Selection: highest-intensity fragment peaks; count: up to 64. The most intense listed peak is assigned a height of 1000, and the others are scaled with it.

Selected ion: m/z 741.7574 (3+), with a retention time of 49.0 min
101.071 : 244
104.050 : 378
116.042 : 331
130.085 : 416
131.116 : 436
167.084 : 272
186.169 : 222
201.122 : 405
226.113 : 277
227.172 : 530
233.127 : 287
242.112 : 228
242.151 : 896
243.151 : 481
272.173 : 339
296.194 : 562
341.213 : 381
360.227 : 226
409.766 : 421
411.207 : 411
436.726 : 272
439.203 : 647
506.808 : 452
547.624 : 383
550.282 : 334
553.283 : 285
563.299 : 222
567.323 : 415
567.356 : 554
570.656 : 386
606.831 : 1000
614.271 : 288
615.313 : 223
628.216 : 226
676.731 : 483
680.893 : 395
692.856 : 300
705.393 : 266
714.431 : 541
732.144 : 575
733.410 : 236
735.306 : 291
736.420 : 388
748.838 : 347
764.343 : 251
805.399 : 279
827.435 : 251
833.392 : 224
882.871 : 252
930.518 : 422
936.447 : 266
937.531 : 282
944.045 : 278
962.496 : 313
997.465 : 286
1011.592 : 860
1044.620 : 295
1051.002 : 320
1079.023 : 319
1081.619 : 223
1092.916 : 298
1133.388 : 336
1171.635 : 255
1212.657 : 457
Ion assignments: 101.071 (Imm-Q) | 104.050 (Imm-M) | 227.172 (b2) | 272.173 (y2) | 296.194 (PVV internal) | 341.213 (VLQ internal) | 436.726 (b7 2+) | 567.356 (y5) | 606.831 (b10 2+) | 714.431 (y6) | 1011.592 (y9) | 1212.657 (b10)
Candidates, best first:
- LLMDDLK(carb)VLQPTVFPVVPR - 0.30
- something unlisted - 0.70

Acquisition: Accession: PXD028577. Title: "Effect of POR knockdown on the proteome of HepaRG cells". The analysed material came from Homo sapiens. The sample: strain: HepaRG; material: differentiated HepaRG cells; genotype: vector control. Proteolytic enzyme: trypsin. The spectra were recorded on 6550 iFunnel Q-TOF LC/MS.